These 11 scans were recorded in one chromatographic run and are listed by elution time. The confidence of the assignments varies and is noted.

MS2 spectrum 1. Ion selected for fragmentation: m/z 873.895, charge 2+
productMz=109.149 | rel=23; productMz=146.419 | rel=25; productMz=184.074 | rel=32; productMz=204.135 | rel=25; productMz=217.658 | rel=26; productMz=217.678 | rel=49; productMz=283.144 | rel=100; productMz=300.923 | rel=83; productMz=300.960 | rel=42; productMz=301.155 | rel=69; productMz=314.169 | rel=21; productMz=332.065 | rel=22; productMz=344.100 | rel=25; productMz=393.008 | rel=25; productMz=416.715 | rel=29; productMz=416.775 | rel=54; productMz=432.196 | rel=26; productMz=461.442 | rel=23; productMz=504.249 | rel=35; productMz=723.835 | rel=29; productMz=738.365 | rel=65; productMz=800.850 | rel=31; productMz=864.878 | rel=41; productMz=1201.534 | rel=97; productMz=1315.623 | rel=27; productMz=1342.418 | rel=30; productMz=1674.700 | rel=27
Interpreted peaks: none made
Match: not identified

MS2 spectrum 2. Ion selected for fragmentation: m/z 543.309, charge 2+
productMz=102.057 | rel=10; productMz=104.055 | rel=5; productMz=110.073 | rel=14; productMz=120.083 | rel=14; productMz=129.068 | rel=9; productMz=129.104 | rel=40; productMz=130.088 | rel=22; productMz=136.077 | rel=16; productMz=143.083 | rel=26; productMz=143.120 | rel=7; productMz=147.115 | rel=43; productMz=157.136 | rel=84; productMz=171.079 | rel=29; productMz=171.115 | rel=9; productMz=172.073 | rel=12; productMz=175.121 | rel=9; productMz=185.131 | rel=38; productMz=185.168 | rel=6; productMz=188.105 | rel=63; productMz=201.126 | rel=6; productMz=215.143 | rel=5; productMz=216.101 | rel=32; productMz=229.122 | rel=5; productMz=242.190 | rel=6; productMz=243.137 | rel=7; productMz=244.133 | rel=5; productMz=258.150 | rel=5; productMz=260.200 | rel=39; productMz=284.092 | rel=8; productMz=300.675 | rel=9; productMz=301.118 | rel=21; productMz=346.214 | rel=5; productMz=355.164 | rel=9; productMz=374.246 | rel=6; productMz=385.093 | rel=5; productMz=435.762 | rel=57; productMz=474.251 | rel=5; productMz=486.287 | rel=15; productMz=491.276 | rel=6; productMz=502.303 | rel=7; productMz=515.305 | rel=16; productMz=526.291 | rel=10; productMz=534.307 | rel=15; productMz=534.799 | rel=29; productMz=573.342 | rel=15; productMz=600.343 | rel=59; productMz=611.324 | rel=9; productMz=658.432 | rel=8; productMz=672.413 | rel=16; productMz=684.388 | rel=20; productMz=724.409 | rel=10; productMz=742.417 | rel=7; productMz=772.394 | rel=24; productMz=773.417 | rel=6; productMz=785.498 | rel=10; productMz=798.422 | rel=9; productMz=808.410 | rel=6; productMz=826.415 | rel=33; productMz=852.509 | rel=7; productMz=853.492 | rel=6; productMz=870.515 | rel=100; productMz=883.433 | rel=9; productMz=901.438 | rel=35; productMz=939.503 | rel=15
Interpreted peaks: y1 (147.115), y3 (346.214), y5 (502.303), y6 (573.342), y7 (672.413), y8 (785.498), y10^2+ (486.287), b2 (172.073), b3 (301.118), b10 (939.503), y1-18 (129.104), y1-17 (130.088), y2-17 (258.150), b3-17 (284.092), prec-18^2+ (534.307), prec-17^2+ (534.799), imm. E (102.057)
Match: NGEIVAGVAQK (secure)
Residues whose order the peaks leave open: G7-V8, A9-Q10

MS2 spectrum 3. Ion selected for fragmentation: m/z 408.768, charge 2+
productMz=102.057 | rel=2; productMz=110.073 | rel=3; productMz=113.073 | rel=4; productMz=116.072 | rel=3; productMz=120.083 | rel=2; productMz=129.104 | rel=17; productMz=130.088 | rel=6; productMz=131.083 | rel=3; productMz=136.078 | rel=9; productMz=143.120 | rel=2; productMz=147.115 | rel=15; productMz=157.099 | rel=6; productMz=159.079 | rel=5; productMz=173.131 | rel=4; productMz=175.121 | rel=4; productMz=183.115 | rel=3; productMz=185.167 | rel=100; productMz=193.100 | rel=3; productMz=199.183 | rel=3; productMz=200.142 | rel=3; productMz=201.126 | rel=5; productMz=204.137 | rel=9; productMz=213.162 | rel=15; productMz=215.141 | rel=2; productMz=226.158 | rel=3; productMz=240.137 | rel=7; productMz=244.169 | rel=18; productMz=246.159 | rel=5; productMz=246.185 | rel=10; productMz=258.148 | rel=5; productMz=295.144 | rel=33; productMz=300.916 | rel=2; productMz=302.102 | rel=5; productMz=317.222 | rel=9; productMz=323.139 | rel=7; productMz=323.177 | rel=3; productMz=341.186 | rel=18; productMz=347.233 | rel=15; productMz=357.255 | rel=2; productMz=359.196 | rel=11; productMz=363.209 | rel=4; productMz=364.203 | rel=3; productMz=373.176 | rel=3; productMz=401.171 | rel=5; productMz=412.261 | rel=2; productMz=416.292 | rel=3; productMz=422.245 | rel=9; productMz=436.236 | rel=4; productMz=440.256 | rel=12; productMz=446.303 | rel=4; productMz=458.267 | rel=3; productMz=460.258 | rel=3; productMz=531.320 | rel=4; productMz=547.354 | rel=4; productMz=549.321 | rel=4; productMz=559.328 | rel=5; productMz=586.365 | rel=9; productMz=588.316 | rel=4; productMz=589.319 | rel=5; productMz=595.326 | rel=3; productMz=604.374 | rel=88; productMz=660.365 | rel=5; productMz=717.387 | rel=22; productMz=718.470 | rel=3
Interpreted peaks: y1 (147.115), y2 (246.185), y3 (347.233), y4 (446.303), y5 (547.354), y6 (604.374), b2 (213.162), y1-18 (129.104), y1-17 (130.088), y4-17^2+ (215.141), y6-18 (586.365), a2 (185.167), int GT-28 (131.083), int GT (159.079), int TV-28 (173.131), int TV-18 (183.115), int TV (201.126), int GTV-18 (240.137), int GTV (258.148), int GTVT (359.196)
Match: VIGTVTVK (probable)
Organism: Leuconostoc gasicomitatum; Residues whose order the peaks leave open: V1-I2
Probable second peptide in the scan: VGEDVLGK (2+, m/z 408.73): b2 (157.099), y2 (204.137), y3 (317.222), b4 (401.171), y4 (416.292), y5 (531.320), y6 (660.365), y7 (717.387)

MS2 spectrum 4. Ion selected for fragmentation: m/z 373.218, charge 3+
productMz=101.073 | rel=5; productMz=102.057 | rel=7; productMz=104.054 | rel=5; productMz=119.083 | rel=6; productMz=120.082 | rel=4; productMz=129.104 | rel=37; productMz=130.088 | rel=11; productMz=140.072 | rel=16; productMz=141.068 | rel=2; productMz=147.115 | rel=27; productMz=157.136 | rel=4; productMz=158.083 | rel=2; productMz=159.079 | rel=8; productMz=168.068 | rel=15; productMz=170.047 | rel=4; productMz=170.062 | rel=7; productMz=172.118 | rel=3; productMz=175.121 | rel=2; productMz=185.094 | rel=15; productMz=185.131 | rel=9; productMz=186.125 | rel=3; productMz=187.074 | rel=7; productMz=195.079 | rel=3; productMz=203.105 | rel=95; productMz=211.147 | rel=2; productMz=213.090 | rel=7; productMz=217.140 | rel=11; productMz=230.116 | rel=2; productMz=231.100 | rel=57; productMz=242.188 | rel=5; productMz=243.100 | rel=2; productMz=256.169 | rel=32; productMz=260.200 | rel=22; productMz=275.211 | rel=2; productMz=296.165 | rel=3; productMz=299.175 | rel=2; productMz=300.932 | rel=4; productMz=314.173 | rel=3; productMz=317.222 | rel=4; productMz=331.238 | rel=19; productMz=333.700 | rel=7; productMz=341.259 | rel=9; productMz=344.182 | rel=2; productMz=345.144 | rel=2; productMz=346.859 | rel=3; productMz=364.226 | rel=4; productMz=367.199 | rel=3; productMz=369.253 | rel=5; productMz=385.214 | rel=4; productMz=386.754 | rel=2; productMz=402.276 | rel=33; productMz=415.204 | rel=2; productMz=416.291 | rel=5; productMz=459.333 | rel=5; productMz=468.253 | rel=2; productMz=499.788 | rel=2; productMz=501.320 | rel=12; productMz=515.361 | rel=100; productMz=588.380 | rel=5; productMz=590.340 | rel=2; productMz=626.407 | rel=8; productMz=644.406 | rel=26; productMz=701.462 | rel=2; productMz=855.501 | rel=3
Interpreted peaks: none made
Match: not identified

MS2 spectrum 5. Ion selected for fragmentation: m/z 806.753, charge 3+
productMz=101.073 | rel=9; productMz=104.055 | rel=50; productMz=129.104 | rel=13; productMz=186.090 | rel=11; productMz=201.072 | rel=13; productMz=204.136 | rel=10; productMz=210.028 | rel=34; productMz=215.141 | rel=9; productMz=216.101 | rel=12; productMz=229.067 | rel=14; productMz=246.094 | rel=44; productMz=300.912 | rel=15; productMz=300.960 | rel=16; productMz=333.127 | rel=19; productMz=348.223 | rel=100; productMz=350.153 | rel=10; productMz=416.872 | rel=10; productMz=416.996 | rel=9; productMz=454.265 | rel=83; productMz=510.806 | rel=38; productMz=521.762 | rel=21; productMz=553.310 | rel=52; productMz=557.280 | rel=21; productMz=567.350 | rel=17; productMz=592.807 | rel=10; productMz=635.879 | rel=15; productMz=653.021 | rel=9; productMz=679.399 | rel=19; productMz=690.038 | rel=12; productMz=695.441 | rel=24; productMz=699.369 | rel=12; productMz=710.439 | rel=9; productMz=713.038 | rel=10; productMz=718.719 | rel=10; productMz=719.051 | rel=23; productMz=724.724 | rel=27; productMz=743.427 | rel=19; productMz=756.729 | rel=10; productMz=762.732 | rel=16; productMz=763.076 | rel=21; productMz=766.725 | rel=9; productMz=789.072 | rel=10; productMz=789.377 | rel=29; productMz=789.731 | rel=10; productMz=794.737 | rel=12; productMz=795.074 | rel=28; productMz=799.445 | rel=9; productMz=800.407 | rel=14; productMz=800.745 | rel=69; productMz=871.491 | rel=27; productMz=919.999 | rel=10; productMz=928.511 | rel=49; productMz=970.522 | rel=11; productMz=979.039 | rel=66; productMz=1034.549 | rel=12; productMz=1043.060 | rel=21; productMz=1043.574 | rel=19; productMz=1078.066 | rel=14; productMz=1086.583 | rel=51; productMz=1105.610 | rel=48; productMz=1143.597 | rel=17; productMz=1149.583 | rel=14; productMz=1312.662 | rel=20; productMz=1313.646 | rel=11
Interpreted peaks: none made
Match: not identified

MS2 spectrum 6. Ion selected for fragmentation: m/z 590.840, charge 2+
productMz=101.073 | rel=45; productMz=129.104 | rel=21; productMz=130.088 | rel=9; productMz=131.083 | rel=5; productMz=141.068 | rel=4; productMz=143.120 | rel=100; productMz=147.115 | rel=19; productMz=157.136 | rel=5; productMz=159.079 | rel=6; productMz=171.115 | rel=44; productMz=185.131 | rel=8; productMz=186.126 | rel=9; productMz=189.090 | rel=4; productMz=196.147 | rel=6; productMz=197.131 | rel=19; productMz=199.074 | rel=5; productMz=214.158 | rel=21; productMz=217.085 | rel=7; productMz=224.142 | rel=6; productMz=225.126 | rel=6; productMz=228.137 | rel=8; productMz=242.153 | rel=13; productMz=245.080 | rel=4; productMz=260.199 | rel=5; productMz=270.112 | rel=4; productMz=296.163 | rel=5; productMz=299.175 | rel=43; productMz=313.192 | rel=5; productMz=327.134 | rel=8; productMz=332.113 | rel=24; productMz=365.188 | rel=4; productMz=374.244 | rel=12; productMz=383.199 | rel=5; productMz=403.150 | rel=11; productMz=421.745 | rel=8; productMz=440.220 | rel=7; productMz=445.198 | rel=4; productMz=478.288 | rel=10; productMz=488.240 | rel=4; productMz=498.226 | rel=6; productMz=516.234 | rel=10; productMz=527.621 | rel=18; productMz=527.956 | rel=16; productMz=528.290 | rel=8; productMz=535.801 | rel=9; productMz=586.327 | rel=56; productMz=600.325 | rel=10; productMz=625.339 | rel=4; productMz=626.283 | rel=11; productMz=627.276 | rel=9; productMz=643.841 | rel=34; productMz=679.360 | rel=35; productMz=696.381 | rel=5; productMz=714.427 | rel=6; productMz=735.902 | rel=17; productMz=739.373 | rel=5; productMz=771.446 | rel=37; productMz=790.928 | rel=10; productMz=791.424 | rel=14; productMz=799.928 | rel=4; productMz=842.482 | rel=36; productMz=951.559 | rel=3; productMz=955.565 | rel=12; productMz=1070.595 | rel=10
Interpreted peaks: none made
Match: unassigned

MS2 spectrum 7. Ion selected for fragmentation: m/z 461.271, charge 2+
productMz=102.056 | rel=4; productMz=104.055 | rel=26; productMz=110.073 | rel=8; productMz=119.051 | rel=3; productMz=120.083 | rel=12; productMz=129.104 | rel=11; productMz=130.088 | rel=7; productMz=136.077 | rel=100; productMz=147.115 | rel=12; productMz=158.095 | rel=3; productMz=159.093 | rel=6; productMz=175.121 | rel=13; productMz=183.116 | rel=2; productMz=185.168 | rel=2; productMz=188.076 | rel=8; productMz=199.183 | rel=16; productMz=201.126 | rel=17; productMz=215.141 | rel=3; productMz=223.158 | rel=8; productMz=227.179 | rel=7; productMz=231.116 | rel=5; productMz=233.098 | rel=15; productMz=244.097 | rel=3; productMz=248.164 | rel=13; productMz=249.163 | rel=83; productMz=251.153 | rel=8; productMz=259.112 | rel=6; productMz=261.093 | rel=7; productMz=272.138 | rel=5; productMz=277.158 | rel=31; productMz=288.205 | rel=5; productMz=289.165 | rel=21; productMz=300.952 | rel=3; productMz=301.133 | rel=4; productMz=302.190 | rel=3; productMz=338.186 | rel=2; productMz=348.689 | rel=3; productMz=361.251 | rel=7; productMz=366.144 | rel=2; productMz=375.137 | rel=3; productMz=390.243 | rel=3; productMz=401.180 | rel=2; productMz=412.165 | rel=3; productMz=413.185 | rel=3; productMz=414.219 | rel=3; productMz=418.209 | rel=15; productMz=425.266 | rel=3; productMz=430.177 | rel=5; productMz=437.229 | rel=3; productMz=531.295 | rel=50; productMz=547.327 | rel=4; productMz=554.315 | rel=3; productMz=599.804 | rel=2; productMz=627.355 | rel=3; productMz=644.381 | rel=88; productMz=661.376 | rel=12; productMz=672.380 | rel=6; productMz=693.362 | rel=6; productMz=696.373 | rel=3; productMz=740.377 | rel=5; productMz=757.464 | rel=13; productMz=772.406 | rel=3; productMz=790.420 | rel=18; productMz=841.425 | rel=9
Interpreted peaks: none made
Match: unknown

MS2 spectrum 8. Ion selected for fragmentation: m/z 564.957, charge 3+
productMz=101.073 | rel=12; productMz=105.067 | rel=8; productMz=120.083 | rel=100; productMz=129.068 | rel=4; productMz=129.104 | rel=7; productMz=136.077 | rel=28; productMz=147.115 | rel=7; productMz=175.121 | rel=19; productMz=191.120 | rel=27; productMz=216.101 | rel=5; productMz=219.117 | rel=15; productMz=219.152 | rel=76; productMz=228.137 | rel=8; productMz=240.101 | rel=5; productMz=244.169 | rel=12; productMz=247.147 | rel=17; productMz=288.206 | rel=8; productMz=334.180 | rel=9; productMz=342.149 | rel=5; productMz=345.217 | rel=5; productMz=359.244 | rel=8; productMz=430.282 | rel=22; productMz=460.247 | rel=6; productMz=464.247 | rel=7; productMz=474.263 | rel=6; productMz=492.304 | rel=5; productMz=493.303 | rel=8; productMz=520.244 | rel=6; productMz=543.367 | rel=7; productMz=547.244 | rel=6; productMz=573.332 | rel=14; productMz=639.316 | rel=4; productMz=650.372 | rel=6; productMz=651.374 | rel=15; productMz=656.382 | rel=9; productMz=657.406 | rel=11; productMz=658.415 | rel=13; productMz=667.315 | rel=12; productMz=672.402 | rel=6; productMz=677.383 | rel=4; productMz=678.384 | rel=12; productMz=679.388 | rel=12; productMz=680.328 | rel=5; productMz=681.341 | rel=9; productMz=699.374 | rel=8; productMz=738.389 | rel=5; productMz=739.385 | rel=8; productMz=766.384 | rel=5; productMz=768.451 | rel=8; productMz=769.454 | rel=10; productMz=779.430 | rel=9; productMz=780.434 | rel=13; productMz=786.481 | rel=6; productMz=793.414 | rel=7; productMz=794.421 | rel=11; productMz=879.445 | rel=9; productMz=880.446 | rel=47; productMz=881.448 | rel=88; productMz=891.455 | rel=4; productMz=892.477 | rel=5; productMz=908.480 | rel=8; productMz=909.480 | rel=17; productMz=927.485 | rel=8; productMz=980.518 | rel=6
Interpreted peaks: y1 (147.115), y9 (927.485), y9^2+ (464.247), b4 (520.244), b5 (667.315), b6 (766.384), y1-18 (129.104), a5 (639.316), a6 (738.389), imm. F (120.083)
Match: RTMMFVPGNNPAMVK (uncertain)

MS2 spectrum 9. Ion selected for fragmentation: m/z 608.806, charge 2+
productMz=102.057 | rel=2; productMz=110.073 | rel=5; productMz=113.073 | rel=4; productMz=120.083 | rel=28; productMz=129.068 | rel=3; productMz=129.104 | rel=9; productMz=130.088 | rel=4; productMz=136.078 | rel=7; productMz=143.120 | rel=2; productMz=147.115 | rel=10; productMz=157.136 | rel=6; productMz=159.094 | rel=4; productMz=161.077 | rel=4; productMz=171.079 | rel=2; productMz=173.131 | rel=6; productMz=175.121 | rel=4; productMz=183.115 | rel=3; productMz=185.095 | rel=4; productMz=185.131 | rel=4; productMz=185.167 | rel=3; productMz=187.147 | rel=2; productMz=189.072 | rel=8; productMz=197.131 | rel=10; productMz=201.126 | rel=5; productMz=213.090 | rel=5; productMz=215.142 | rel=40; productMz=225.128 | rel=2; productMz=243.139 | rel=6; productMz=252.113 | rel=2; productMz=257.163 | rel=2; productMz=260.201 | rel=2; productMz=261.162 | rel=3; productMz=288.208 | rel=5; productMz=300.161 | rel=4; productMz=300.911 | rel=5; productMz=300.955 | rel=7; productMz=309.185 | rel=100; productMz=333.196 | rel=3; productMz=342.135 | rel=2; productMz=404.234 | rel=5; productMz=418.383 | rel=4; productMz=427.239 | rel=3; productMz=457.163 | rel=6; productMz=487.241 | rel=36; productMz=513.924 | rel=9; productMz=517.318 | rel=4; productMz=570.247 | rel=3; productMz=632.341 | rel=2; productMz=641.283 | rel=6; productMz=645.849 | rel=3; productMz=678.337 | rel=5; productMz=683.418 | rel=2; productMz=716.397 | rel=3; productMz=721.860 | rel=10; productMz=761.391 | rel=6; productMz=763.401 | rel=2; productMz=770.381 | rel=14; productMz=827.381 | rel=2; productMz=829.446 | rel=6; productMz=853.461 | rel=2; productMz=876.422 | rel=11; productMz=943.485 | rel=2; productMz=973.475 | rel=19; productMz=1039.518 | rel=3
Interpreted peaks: none made
Match: no peptide assigned

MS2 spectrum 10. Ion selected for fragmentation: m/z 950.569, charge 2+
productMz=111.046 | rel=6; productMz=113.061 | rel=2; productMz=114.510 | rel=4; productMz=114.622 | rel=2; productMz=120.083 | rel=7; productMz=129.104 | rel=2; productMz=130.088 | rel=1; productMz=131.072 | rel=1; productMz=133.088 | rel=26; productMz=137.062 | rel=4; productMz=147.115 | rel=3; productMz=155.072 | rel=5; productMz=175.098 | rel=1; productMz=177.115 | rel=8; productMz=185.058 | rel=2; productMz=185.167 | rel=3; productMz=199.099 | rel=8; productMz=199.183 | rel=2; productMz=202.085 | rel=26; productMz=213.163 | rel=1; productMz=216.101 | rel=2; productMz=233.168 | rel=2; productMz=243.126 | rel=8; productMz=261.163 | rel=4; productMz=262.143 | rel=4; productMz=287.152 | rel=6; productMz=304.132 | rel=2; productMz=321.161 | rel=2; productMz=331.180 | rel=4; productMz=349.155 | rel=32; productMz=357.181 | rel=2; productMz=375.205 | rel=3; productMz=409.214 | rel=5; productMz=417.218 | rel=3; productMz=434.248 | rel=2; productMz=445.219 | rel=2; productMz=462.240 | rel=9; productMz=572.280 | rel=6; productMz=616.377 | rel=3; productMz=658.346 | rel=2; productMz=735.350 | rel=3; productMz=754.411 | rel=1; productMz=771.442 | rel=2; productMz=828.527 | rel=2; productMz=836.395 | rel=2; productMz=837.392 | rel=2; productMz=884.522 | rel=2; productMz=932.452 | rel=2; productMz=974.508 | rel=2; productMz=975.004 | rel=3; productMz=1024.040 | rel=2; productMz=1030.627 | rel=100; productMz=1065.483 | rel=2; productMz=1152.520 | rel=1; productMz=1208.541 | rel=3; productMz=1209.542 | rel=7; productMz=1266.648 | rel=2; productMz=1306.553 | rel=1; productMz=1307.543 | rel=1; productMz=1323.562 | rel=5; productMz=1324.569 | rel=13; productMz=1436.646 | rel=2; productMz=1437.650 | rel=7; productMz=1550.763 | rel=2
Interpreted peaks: none made
Match: none found

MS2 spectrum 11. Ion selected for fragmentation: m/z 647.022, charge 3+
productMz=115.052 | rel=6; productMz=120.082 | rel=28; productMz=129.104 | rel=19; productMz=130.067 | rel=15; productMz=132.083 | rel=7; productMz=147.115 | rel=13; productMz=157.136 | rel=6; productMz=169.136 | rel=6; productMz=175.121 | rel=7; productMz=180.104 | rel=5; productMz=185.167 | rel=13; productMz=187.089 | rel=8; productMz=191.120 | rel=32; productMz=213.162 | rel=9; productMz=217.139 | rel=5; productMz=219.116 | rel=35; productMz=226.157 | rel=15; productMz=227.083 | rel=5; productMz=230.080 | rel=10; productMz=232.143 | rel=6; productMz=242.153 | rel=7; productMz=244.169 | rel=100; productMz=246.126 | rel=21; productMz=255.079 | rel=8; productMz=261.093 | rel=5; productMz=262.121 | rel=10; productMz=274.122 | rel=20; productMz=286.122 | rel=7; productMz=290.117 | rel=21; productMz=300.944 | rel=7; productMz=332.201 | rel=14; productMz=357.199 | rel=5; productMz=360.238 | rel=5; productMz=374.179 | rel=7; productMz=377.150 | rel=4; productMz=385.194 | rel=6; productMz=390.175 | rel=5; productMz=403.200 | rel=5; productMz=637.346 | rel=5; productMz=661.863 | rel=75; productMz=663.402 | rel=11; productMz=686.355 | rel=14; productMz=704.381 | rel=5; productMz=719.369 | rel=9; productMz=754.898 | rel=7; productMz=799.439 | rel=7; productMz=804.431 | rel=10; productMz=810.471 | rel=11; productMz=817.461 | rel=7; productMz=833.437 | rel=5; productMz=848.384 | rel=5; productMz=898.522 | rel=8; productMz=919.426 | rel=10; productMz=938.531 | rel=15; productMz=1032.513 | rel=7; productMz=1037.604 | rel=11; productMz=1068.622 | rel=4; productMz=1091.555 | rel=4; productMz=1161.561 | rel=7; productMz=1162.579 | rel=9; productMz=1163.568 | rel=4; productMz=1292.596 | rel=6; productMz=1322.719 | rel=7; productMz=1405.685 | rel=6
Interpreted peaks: none made
Match: no reliable match

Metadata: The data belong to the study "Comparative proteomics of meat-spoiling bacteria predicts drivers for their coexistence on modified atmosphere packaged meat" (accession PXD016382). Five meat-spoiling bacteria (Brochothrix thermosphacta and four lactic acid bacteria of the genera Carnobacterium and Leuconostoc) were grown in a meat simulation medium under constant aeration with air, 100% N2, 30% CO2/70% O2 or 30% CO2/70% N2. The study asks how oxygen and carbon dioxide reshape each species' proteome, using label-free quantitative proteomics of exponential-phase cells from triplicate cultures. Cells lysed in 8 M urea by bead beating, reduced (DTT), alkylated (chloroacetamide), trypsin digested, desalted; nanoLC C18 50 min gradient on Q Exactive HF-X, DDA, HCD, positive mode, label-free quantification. Recorded for this sample: material: bacterial cells; medium: meat simulation medium; time: exponential growth phase. The protease used was trypsin. Recorded with HCD fragmentation (instrument: Q Exactive HF-X).